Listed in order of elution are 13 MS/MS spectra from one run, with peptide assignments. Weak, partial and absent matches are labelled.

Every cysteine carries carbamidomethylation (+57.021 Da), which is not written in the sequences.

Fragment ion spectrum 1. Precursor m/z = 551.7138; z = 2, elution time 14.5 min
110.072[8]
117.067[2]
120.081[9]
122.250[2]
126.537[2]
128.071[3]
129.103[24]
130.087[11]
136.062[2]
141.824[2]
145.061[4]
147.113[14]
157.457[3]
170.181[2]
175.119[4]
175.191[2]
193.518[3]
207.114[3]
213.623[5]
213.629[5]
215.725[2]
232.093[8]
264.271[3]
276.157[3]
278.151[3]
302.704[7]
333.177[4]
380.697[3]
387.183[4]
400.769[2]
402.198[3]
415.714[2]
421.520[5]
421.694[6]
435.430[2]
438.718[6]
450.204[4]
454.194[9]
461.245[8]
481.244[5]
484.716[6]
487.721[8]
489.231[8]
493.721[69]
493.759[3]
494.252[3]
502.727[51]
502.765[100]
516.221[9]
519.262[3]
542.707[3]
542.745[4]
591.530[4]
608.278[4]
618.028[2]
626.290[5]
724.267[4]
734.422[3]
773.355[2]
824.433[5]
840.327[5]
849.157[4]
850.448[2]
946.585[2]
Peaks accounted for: {"prec-H3PO4++": 502.727, "y1-H2O": 129.103, "y1": 147.113, "y1-NH3": 130.087, "b5": 516.221, "F immonium": 120.081, "y5-H3PO4": 489.231, "b3": 232.093, "H immonium": 110.072, "y6-H3PO4": 626.290, "y7-H3PO4++": 387.183, "y3": 333.177, "y6": 724.267, "b2": 145.061, "y4-H3PO4": 402.198, "prec-H2O++": 542.707, "y2": 276.157, "y7-H3PO4": 773.355, "a2": 117.067}
Top candidate: SGSFHSS[Phospho]GEK
Posterior probability: 75%
Competing matches: SGSFHS[Phospho]SGEK, probability 25%
The fragments leave the site open.
Taxon: Homo sapiens

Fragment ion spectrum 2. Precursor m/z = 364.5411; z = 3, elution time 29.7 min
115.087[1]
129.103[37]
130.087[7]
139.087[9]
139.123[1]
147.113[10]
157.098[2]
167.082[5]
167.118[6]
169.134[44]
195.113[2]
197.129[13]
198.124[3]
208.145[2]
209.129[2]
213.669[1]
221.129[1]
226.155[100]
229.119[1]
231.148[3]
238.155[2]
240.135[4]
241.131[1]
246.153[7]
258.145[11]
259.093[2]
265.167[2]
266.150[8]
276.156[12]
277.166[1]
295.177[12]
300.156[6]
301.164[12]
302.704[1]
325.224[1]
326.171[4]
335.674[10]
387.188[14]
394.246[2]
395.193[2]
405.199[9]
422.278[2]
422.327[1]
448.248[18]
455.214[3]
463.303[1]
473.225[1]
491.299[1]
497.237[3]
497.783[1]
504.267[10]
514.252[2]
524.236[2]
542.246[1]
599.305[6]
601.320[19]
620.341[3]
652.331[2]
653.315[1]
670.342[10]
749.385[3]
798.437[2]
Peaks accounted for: {"y1-H2O": 129.103, "b6": 670.342, "y1": 147.113, "y1-NH3": 130.087, "b5": 599.305, "y3": 422.278, "b7": 798.437, "b6-H2O": 652.331, "b6-NH3": 653.315, "b2": 229.119}
Top candidate: LDQELAKFK
Posterior probability: 60%

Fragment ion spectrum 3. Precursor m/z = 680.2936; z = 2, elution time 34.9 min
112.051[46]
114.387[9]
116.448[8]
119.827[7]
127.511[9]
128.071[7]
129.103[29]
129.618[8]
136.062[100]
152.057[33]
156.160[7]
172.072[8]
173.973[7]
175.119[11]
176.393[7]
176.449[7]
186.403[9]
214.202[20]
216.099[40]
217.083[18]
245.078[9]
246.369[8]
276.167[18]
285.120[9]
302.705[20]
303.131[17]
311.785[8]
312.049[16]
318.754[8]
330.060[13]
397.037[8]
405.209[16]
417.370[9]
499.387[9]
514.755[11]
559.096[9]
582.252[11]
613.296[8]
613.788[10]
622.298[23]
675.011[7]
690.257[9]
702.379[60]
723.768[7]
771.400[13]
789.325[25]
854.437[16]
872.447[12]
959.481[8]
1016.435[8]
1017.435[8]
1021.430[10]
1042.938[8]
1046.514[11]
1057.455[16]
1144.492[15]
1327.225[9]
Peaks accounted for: {"y6": 702.379, "b2": 216.099, "y2": 276.167, "b3": 303.131, "y3": 405.209, "y9": 1057.455, "y10": 1144.492, "y7-H3PO4": 771.400, "y8-H3PO4": 872.447, "y10-H3PO4": 1046.514, "y1": 175.119, "b3-H2O": 285.120, "y9-H3PO4": 959.481}
Top candidate: TNSSTS[Phospho]PSLETR
Posterior probability: 98%
Mods: phosphorylation on S6
Taxon: Homo sapiens

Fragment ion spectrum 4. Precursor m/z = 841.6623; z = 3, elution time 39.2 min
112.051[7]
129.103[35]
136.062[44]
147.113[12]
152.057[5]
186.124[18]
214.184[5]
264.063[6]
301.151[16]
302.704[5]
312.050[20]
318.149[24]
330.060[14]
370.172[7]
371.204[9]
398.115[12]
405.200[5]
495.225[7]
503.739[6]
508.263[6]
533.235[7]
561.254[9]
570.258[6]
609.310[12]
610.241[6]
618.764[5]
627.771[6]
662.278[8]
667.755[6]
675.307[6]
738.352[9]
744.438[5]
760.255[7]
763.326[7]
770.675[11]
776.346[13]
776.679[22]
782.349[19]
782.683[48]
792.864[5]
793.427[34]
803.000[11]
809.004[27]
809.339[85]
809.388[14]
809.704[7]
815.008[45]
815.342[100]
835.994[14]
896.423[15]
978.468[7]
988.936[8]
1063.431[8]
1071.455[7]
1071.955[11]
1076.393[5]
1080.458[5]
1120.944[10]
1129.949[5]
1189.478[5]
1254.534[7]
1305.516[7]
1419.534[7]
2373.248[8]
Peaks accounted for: {"y1-H2O": 129.103, "prec-H3PO4+++": 809.004, "b2": 186.124, "b3": 301.151, "y7": 809.388, "prec-NH3+++": 835.994, "y1": 147.113, "y5": 609.310, "y3": 371.204, "y6": 738.352, "y10-H3PO4++": 561.254, "b6-H3PO4": 662.278, "b5-H3PO4": 533.235, "b12": 1419.534, "b7-H3PO4": 763.326, "b6": 760.255, "b4-H3PO4": 370.172, "y12-H3PO4++": 675.307, "y9-H3PO4++": 503.739, "y11++": 667.755, "y4": 508.263, "y10++": 610.241, "y11-H3PO4++": 618.764, "b9": 1076.393, "y7++": 405.200, "b10": 1189.478}
Top candidate: GKDS[Phospho]YETSQLDDQS[Phospho]AETHSHK
Posterior probability: 98%
Mods: phosphorylation on S4 and phosphorylation on S14
Taxon: Homo sapiens

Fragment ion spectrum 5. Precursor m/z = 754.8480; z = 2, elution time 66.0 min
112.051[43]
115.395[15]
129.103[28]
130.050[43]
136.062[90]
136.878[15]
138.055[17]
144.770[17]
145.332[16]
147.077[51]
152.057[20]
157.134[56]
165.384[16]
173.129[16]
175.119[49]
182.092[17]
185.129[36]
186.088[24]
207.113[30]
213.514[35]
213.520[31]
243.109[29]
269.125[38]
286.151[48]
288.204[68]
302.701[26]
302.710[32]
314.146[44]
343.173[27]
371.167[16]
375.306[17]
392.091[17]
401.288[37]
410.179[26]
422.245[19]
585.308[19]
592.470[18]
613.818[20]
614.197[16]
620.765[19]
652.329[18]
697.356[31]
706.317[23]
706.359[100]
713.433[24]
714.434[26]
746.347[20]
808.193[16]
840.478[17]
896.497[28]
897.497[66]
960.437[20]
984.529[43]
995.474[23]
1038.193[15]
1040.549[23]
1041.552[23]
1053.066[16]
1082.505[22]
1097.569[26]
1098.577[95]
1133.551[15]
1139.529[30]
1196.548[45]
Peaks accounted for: {"y2": 288.204, "y1": 175.119, "a5": 286.151, "b5": 314.146, "y3": 401.288, "b4": 243.109, "y10-H3PO4": 896.497, "a6": 343.173, "b7-H2O": 410.179, "y13-H3PO4": 1097.569, "b3": 186.088, "y7": 713.433, "y12-H3PO4 13C": 1041.552, "y12-H3PO4": 1040.549, "b6": 371.167}
Top candidate: AGGGAGGSGGS[Phospho]GPSAILR
Posterior probability: 75%
Competing matches: AGGGAGGS[Phospho]GGSGPSAILR, probability 20%
The fragments leave the site open.
Taxon: Homo sapiens

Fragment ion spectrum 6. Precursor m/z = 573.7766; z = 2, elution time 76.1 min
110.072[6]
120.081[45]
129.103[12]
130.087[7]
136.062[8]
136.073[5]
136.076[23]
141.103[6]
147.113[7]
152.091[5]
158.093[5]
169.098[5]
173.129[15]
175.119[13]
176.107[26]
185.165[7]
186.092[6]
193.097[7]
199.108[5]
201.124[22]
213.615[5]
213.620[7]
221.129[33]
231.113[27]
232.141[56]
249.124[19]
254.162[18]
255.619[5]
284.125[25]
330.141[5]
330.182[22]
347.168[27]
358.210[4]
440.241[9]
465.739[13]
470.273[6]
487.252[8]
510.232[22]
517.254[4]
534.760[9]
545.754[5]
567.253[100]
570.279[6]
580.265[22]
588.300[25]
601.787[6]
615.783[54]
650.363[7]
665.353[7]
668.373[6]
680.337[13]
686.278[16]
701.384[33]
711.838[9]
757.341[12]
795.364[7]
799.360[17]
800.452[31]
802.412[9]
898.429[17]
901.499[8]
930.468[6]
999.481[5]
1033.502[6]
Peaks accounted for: {"F immonium": 120.081, "a2": 221.129, "y7-H3PO4": 701.384, "y8-H3PO4": 800.452, "b2-H2O": 231.113, "y6-H3PO4": 588.300, "y2-NH3": 201.124, "b3-H2O": 330.182, "b2": 249.124, "y7": 799.360, "y8": 898.429, "y6": 686.278, "y1-H2O": 129.103, "y9-H3PO4": 901.499, "y5-H3PO4": 487.252, "y1": 147.113, "y1-NH3": 130.087, "y9": 999.481, "y4-H3PO4": 358.210}
Top candidate: FTVLTES[Phospho]AAK
Posterior probability: 98%
Mods: phosphorylation on S7
Taxon: Homo sapiens

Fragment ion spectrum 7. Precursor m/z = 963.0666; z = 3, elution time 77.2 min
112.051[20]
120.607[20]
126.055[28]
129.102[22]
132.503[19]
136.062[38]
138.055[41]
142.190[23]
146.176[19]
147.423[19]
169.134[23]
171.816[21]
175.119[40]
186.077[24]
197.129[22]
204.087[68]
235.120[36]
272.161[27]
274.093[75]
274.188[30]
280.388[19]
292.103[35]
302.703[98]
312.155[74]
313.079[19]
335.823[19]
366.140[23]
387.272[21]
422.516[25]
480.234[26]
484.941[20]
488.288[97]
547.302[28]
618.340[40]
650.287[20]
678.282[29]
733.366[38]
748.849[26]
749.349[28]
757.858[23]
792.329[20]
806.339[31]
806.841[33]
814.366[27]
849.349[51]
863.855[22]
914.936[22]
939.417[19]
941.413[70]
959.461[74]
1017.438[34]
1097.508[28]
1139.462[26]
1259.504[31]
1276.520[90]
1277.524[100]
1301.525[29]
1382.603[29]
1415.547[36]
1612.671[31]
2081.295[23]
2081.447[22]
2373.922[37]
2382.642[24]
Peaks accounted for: {"b14 13C": 1277.524, "b14": 1276.520, "y8": 959.461, "internal-DPV": 312.155, "b4++": 204.087, "b9": 849.349, "y1": 175.119, "y5": 618.340, "y6": 733.366, "y12": 1415.547, "b2": 235.120, "b11": 1017.438, "y14++ 13C": 806.841, "b14-NH3": 1259.504, "y14++": 806.339, "y2": 274.188, "b7": 678.282, "y4": 547.302, "y8++": 480.234, "y15++": 863.855, "y3": 387.272, "a7": 650.287, "b8": 792.329}
Top candidate: HPGDEAANGPASGDPVDSSS[Phospho]PEDACIVR
Posterior probability: 60%
Competing matches: HPGDEAANGPASGDPVDS[Phospho]SSPEDACIVR, probability 20%; HPGDEAANGPASGDPVDSS[Phospho]SPEDACIVR, probability 20%
The fragments leave the site open.
Taxon: Homo sapiens

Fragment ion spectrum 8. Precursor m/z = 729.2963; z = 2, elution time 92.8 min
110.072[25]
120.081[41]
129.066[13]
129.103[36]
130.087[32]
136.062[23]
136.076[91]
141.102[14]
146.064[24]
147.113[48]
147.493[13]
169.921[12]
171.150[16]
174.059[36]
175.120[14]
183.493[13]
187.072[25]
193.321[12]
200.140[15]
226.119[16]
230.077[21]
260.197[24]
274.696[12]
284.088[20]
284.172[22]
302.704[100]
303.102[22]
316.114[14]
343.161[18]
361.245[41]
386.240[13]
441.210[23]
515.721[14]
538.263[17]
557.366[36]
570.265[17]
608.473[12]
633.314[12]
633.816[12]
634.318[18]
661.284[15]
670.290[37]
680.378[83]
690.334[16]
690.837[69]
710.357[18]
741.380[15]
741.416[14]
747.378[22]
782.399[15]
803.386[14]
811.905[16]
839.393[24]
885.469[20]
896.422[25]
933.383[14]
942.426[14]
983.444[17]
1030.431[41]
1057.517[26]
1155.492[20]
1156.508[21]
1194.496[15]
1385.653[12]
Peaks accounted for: {"y1": 147.113, "y3": 361.245, "y1-H2O": 129.103, "b1": 174.059, "y5": 557.366, "y1-NH3": 130.087, "y11-H3PO4": 1057.517, "a1": 146.064, "y2": 260.197, "y7": 839.393, "b2": 303.102, "internal-GDG": 230.077, "y9-H3PO4": 885.469, "y11": 1155.492, "y9": 983.444, "y7-H3PO4": 741.416}
Top candidate: [Acetyl]-MEGDGSDS[Phospho]PVTIK
Posterior probability: 98%
Mods: acetylation on the N-terminus and phosphorylation on S8
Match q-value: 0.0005
Taxon: Homo sapiens

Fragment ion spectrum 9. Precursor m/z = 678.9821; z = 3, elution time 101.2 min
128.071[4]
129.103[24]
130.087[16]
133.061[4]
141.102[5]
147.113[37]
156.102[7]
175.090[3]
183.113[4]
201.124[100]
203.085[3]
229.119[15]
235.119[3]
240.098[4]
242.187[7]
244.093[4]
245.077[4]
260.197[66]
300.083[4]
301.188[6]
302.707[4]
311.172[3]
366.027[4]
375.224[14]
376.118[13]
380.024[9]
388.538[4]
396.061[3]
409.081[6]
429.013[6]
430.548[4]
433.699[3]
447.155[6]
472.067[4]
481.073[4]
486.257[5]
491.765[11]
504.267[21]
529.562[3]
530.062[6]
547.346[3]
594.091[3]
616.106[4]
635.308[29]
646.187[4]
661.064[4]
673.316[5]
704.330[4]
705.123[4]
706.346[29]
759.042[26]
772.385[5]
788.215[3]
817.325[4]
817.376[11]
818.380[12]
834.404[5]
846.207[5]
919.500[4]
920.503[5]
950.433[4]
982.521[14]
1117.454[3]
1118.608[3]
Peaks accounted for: {"y1": 147.113, "y1-H2O": 129.103, "y1-NH3": 130.087, "y10": 982.521, "y10++": 491.765, "y3": 301.188, "y8": 772.385, "y7": 673.316}
Top candidate: STPTAEDVT[Phospho]APLVDEGAPGK
Posterior probability: 35%
Competing matches: S[Phospho]TPTAEDVTAPLVDEGAPGK, probability 30%; ST[Phospho]PTAEDVTAPLVDEGAPGK, probability 15%; STPT[Phospho]AEDVTAPLVDEGAPGK, probability 5%
The fragments leave the site open.
Taxon: Homo sapiens

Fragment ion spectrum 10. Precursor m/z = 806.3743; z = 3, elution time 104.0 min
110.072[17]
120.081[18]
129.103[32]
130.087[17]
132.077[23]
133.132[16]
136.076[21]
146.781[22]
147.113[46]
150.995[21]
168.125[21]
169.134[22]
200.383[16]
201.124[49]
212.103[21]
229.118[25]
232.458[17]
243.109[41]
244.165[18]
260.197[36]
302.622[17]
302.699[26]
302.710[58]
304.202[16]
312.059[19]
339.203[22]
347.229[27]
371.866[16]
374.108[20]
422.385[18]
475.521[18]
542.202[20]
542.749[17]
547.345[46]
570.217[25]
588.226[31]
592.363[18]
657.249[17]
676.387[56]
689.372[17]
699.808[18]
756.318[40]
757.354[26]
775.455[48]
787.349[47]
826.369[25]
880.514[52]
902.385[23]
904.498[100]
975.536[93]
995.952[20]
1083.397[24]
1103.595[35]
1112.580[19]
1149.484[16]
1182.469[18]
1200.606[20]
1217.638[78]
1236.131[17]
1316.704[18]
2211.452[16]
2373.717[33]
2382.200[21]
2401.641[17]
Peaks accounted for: {"y8": 904.498, "y9": 975.536, "y11": 1217.638, "y6": 676.387, "y7": 775.455, "y5": 547.345, "y1": 147.113, "y10": 1103.595, "y1-H2O": 129.103, "b7-H3PO4": 588.226, "y3": 347.229, "b11-H2O": 1083.397, "b10-H3PO4": 902.385, "y11-NH3": 1200.606, "b3": 312.059, "y12": 1316.704, "b12-H2O": 1182.469, "y1-NH3": 130.087}
Top candidate: SS[Phospho]GASSESVQTVNQAEVESLTVK
Posterior probability: 30%
Competing matches: S[Phospho]SGASSESVQTVNQAEVESLTVK, probability 25%; SSGAS[Phospho]SESVQTVNQAEVESLTVK, probability 25%; SSGASS[Phospho]ESVQTVNQAEVESLTVK, probability 15%
The fragments leave the site open.
Taxon: Homo sapiens

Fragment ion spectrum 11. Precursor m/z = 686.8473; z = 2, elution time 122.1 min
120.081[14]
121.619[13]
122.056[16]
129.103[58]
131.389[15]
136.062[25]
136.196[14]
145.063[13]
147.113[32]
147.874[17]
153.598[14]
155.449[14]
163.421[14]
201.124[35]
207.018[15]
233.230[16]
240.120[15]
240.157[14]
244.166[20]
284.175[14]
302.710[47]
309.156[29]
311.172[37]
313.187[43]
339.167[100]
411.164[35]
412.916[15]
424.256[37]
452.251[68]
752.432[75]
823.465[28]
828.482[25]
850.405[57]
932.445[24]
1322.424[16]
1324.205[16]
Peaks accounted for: {"b3": 339.167, "y7-H3PO4": 752.432, "b4": 452.251, "y1-H2O": 129.103, "y7": 850.405, "y3-H3PO4": 313.187, "a3": 311.172, "a4": 424.256, "y3": 411.164, "y1": 147.113, "y8-H3PO4": 823.465}
Top candidate: [Gln->pyro-Glu]-QNLLAPQTLPS[Phospho]K
Posterior probability: 90%
Mods: cyclisation to pyroglutamate on the N-terminus and phosphorylation on S11
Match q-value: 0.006
Taxon: Homo sapiens

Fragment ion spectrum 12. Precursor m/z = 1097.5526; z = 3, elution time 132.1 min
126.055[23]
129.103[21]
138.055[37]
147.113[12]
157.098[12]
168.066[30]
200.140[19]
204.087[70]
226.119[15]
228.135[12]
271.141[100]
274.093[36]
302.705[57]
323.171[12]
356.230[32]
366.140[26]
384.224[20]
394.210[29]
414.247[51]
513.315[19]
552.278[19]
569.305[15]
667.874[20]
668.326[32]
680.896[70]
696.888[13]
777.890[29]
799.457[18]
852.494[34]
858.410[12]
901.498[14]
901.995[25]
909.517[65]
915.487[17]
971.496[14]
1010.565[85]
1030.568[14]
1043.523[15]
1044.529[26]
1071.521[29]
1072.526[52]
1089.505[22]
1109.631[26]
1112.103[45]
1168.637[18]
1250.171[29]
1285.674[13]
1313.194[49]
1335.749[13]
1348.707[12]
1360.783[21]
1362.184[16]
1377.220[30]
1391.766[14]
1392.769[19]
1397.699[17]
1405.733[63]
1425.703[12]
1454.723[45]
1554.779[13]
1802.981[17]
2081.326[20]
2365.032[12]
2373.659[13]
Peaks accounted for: {"b3": 271.141, "y10": 1010.565, "y9": 909.517, "y4": 414.247, "y8": 852.494, "a4": 356.230, "y11": 1109.631, "y18++ 13C": 901.995, "a2": 129.103, "y13++": 667.874, "b4": 384.224, "y5": 513.315, "b7-NH3": 552.278, "y14 13C": 1392.769, "b7": 569.305, "y14": 1391.766, "y18++": 901.498, "b11-H3PO4": 971.496, "y27++": 1425.703, "b2": 157.098, "internal-IGG": 228.135, "b10-H3PO4": 858.410}
Top candidate: GVNIGGAGS[Phospho]YIYEKPLAEGPQVTGPIEVPAAR
Posterior probability: 70%
Competing matches: GVNIGGAGSYIY[Phospho]EKPLAEGPQVTGPIEVPAAR, probability 25%
The fragments leave the site open.
Taxon: Homo sapiens

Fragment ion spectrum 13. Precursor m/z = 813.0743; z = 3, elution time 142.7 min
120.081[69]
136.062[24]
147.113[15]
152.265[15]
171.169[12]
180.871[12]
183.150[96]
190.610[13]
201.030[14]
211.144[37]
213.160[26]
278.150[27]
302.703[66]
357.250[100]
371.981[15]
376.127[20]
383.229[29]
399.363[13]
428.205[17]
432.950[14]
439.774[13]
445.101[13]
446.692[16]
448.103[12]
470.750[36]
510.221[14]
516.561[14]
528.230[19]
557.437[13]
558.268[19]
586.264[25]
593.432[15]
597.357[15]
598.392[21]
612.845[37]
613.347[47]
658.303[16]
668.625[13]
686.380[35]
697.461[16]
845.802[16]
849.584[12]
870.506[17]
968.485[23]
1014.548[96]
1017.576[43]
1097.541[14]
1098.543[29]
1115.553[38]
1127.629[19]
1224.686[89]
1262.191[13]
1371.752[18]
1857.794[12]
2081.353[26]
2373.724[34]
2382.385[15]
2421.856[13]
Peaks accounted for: {"y3": 357.250, "internal-PI-CO": 183.150, "y10": 1014.548, "y12": 1224.686, "F immonium": 120.081, "y12++ 13C": 613.347, "b10-H3PO4": 1115.553, "internal-PI": 211.144, "y12++": 612.845, "y13++": 686.380, "b4-H3PO4": 383.229, "b2": 213.160, "internal-PPT[Phospho]PI": 586.264, "b9-H3PO4": 968.485, "y6": 598.392, "internal-T[Phospho]PP": 376.127, "internal-PISDD": 528.230, "y11": 1127.629, "y13": 1371.752, "y7": 697.461, "y1": 147.113}
Top candidate: VIST[Phospho]PPT[Phospho]PIFPISDDVGAIPIK
Posterior probability: 65%
Competing matches: VIS[Phospho]TPPT[Phospho]PIFPISDDVGAIPIK, probability 25%
The fragments leave the site open.
Taxon: Homo sapiens

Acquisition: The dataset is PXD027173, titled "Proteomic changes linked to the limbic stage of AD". The sample comes from Homo sapiens. enzyme=trypsin. Instrument: Q Exactive HF (fragmentation by HCD).